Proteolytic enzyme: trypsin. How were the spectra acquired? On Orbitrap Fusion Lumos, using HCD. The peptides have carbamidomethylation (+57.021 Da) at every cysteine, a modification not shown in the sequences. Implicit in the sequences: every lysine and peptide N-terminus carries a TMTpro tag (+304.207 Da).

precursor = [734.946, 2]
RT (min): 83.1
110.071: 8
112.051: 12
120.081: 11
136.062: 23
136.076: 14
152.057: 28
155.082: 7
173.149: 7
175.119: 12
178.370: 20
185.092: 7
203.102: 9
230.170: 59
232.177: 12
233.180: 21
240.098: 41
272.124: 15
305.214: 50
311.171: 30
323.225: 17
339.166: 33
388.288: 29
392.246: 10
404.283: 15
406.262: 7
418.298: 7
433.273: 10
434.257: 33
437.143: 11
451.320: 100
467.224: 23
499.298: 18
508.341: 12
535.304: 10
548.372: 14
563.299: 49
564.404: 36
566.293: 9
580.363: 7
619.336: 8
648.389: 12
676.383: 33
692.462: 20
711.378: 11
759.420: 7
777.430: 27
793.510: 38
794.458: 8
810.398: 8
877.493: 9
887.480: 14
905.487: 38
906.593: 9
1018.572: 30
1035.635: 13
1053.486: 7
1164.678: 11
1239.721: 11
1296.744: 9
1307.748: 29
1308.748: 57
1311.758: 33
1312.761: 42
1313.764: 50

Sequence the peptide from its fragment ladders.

Neutral precursor mass: 1467.877 Da, from m/z 734.946 at charge 2+.

The y series is read from the C-terminus and starts from water plus a proton (19.018):
y1 451.320: +432.302 = K(+304.21)
y2 564.404: +113.084 = L/I
y3 692.462: +128.058 = Q
y4 793.510: +101.048 = T
y5 906.593: +113.083 = L/I
y6 1035.635: +129.042 = E
End of the y ladder to MH+: 433.25 = E with the terminal +304.21

b ladder from the N-terminus, baseline proton = 1.007:
b1 434.257: +433.250 = E with the terminal +304.21
b2 563.299: +129.042 = E
b3 676.383: +113.084 = L/I
b4 777.430: +101.047 = T
b5 905.487: +128.057 = Q
b6 1018.572: +113.085 = L/I
Last b ion to whole peptide (MH+, less water): 432.30 = K(+304.21)

The peptide that matches is EEITQLK, with a calculated mass of 1467.879 Da. The steps do not tell L from I, so the letters chosen there are not shown by the ladders.

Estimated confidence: very high, 99%
Marked peaks: 451.320 -> y1, 564.404 -> y2, 692.462 -> y3, 793.510 -> y4, 906.593 -> y5, 1035.635 -> y6, 434.257 -> b1, 563.299 -> b2, 676.383 -> b3, 777.430 -> b4, 905.487 -> b5, 1018.572 -> b6, 759.420 -> b4-H2O, 887.480 -> b5-H2O, 406.262 -> a1, 535.304 -> a2, 648.389 -> a3, 877.493 -> a5, 305.214 -> whole tag